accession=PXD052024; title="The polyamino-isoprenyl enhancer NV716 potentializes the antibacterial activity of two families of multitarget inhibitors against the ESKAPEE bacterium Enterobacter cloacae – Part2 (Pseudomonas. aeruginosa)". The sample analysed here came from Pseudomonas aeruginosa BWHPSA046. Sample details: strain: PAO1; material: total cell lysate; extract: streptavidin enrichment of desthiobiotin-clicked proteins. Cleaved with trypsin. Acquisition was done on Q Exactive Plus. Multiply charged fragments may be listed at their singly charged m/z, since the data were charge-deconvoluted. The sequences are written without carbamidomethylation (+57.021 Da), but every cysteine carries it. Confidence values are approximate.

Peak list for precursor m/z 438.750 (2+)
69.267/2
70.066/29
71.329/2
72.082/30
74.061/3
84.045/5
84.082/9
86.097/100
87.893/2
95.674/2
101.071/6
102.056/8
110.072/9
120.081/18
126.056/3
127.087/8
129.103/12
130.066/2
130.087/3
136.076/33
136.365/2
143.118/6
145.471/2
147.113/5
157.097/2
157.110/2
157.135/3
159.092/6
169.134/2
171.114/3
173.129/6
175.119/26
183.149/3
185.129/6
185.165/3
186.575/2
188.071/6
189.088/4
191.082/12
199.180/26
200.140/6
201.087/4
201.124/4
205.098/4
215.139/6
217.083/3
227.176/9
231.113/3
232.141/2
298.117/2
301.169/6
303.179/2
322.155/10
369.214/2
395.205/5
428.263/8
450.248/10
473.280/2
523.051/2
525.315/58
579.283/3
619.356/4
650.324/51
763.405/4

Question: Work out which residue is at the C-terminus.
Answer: Arginine, written R.

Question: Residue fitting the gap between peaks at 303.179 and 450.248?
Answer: The residue mass of phenylalanine (F) is 147.068, which matches the gap of 147.069.

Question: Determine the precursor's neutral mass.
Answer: Subtract 1.00728 from the m/z and multiply the result by 2: 875.485 Da.

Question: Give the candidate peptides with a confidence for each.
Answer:
  LLAEFAGR 0.99

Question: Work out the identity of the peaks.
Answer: immonium E-H2O (84.045) | immonium L/I (86.097) | immonium E (102.056) | immonium F (120.081) | y1-H2O (157.110) | int. LA-CO (157.135) | y1 (175.119) | int. LA (185.129) | a2 (199.180) | int. AE (201.087) | b2 (227.176) | y2 (232.141) | y3 (303.179) | y4 (450.248) | y5 (579.283) | y6 (650.324) | y7 (763.405)

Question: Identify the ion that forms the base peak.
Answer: m/z 86.097 corresponds to immonium L/I, i.e. the immonium ion of leucine or isoleucine.